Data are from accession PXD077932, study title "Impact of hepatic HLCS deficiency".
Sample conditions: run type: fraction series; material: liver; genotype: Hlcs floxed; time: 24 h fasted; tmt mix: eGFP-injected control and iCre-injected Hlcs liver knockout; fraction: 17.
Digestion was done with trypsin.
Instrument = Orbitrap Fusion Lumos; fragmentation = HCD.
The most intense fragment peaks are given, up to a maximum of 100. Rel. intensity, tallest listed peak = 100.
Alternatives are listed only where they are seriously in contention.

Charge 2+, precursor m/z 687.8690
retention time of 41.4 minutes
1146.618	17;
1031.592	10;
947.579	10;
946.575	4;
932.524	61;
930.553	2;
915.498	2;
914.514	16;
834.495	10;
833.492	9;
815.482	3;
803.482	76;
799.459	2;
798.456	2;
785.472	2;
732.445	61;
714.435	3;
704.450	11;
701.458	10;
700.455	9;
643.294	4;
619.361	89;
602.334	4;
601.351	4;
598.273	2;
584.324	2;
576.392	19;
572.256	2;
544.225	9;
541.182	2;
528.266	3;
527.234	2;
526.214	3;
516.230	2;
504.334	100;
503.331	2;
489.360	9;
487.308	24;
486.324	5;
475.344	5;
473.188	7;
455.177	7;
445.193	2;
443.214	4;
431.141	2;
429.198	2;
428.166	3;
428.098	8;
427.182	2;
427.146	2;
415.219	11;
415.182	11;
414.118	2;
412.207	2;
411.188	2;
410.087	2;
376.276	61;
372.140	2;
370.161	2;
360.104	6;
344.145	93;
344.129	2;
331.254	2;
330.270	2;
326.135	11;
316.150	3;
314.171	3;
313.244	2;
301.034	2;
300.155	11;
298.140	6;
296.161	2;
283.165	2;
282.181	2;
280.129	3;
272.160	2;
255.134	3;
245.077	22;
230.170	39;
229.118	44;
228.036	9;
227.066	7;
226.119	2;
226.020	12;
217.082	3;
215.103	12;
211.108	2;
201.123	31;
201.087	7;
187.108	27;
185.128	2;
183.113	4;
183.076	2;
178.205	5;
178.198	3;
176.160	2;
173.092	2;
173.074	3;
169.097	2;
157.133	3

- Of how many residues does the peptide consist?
  Its length is 10 residues.

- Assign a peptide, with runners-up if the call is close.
    VEDVEALDQK(tmt) (firm)

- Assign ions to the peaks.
  157.133	internal AL-CO
173.092	internal EA-CO
183.076	internal EA-H2O
185.128	internal AL
187.108	internal DV-CO
201.087	internal EA
201.123	a2+
211.108	b2-H2O+
215.103	internal DV
217.082	internal ED-CO
227.066	internal ED-H2O
229.118	b2+
230.170	tag ion
245.077	internal ED
296.161	internal EAL-H2O
300.155	internal VEA
314.171	internal EAL
316.150	a3+
326.135	b3-H2O+
344.145	b3+
376.276	y1+
415.182	internal DVEA
415.219	a4+
429.198	internal EALD
443.214	b4+
473.188	internal EDVE
486.324	y2-H2O+
487.308	y2-NH3+
504.334	y2+
572.256	b5+
601.351	y3-H2O+
602.334	y3-NH3+
619.361	y3+
643.294	b6+
714.435	y4-H2O+
732.445	y4+
785.472	y5-H2O+
803.482	y5+
914.514	y6-H2O+
915.498	y6-NH3+
932.524	y6+
1031.592	y7+
1146.618	y8+